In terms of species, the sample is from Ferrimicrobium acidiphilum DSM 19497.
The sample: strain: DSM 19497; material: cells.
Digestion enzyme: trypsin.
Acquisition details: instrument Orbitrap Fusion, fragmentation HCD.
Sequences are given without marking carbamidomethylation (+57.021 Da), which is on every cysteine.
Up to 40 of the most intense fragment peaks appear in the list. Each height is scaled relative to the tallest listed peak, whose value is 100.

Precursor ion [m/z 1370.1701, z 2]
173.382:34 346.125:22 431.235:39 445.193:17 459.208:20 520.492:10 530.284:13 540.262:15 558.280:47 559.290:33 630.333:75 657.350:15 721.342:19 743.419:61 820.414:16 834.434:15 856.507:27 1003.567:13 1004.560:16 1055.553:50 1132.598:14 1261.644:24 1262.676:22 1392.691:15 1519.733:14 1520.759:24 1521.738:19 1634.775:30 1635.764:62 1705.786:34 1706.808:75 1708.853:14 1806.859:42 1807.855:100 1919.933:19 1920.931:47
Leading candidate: VTEDIVYLTADEEEEFIIAQANAR
Certainty: firm
Competing matches: none in contention
Mods: none
Error: -1.1 ppm
Share of listed intensity explained: 53%
Source protein: DNA-directed RNA polymerase subunit beta (rpoB, A0A0D8FWV3)
Ions assigned: [(346.125, "int(TED)"), (431.235, "y4"), (445.193, "b4"), (459.208, "int(TEDI)"), (530.284, "a5"), (540.262, "b5-H2O"), (558.280, "b5"), (559.290, "y5"), (630.333, "y6"), (657.350, "b6"), (743.419, "y7"), (820.414, "b7"), (856.507, "y8"), (1003.567, "y9"), (1132.598, "y10"), (1261.644, "y11"), (1519.733, "y13"), (1634.775, "y14"), (1705.786, "y15"), (1806.859, "y16"), (1919.933, "y17")]